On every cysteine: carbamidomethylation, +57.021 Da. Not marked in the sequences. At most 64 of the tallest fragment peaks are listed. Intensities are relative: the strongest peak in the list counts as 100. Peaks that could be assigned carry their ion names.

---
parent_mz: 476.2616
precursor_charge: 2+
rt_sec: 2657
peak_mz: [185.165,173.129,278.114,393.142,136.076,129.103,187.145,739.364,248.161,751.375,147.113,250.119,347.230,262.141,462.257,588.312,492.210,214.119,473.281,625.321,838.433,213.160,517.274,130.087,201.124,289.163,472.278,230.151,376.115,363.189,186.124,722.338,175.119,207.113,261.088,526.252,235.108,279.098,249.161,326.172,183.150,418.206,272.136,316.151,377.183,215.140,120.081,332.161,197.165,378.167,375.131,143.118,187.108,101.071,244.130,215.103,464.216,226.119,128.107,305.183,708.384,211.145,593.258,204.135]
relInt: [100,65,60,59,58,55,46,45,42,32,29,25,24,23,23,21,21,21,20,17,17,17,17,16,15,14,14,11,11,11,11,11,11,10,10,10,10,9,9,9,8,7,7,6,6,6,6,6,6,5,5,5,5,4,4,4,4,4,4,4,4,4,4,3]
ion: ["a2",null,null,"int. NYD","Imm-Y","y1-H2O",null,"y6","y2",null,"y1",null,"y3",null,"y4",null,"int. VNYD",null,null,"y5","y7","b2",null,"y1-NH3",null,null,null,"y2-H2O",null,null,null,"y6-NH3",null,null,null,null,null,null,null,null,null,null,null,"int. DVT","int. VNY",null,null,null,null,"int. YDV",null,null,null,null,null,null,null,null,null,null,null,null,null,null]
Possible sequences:
  IVNYDVTK: confident
PTMs: none | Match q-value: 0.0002 | Taxon: Fusobacterium nucleatum

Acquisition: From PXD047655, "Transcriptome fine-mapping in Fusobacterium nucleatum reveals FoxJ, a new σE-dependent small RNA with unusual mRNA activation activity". Material from Fusobacterium nucleatum subsp. nucleatum ATCC 23726 was analysed. Sample details: strain: ATCC 23726; material: cells; genome: NZ_CP028109.1. Digested with trypsin. These are HCD spectra acquired on Orbitrap Fusion.